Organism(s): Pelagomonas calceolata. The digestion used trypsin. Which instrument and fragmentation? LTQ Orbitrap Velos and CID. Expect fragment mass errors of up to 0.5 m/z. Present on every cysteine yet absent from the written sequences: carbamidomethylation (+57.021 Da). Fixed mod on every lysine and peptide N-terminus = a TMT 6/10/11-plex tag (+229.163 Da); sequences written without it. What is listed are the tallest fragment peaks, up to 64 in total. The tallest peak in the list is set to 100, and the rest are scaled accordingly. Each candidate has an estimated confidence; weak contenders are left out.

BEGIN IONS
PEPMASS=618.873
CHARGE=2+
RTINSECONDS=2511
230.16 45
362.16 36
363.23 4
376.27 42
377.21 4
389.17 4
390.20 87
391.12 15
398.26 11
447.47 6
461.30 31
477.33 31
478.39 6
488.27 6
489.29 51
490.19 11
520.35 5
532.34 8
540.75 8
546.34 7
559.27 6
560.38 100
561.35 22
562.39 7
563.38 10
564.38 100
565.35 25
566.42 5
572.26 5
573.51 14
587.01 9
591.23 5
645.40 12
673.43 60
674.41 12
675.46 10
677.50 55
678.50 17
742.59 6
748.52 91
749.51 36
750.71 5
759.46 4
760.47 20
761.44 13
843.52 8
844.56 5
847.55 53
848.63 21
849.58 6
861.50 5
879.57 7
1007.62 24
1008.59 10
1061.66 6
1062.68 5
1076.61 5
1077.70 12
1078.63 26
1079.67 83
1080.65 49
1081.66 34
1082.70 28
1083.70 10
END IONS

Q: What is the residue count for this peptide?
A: Residues: 7.

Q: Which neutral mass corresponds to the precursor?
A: Applying (m/z − 1.00728) × 2 yields 1235.731 Da.

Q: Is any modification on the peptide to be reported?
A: No modifications to list.

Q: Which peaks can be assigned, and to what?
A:
mz,ion
564.38,y_3+
560.38,b_3+
748.52,y_5+
390.20,b_1+
673.43,b_4+
677.50,y_4+
847.55,y_6+
489.29,b_2+
376.27,y_1+
362.16,a_1+
749.51,y_5+ iso1
477.33,y_2+
461.30,a_2+
565.35,y_3+ iso1
561.35,b_3+ iso1
848.63,y_6+ iso1
760.47,b_5+
678.50,y_4+ iso1
391.12,b_1+ iso1
674.41,b_4+ iso1
645.40,a_4+
490.19,b_2+ iso1
532.34,a_3+
843.52,b_6-H2O+
546.34,y_3-H2O+
478.39,y_2+ iso1
844.56,b_6-H2O+ iso1
861.50,b_6+
377.21,y_1+ iso1

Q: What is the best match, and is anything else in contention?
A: CVAISTK - 99%

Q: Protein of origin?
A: H(+)-exporting diphosphatase (PCAL00307_LOCUS7108, A0A7S3ZRK8), residues 611 to 617; it is shared, with other genes numbering 1.

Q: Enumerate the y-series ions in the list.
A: y1, y2, y3, y4, y5 and y6.

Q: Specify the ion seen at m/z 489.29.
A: Peak at m/z 489.29, assigned b_2+: the first 2 residues (CV), charge 1+.